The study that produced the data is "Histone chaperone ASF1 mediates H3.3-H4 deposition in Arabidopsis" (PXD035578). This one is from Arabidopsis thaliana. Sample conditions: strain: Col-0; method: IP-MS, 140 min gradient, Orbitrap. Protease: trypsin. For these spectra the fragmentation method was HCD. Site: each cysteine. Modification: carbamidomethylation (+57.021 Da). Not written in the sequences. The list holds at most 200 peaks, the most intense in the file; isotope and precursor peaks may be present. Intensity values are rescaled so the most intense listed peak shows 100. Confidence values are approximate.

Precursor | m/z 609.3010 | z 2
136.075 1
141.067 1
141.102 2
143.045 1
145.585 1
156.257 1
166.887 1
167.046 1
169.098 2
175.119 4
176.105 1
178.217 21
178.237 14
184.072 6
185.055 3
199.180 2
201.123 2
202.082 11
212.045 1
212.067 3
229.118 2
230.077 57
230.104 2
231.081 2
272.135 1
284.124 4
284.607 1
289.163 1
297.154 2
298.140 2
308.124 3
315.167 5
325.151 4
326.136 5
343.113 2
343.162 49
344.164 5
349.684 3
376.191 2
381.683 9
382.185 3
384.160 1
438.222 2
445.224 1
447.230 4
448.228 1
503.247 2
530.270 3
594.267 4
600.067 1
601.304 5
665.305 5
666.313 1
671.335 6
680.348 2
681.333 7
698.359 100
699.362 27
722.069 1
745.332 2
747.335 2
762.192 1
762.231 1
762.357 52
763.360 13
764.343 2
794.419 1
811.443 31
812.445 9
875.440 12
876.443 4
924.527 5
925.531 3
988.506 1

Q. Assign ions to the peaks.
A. y1 +R at 175.119, y2 +N at 289.163, y3 +S at 376.191, y4 +A at 447.230, y5 +M[Oxidation] at 594.267, y6 +A at 665.305, y7 +P at 762.357, y7++ at 381.683, y8 +L at 875.440, y8++ at 438.222, b2 +ND at 230.077, b3 +I at 343.162, y2-NH3 at 272.135, y5-CH4SO at 530.270, y6-CH4SO at 601.304, y7-CH4SO at 698.359, y7-NH3 at 745.332, y7-CH4SO++ at 349.684, y8-CH4SO at 811.443, y9-CH4SO at 924.527, b2-H2O at 212.067, b3-H2O at 325.151, b3-NH3 at 326.136, a2 at 202.082, a3 at 315.167, internal PA-CO at 141.102, internal PA at 169.098, internal DI-CO at 201.123, internal DI at 229.118, b2 iso1 at 231.081, b3 iso1 at 344.164, y7++ iso1 at 382.185, y6 iso1 at 666.313, y7-CH4SO iso1 at 699.362, y7 iso1 at 763.360, y8-CH4SO iso1 at 812.445, y8 iso1 at 876.443, y9-CH4SO iso1 at 925.531

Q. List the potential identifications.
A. NDILPAM[Oxidation]ASNR - 99%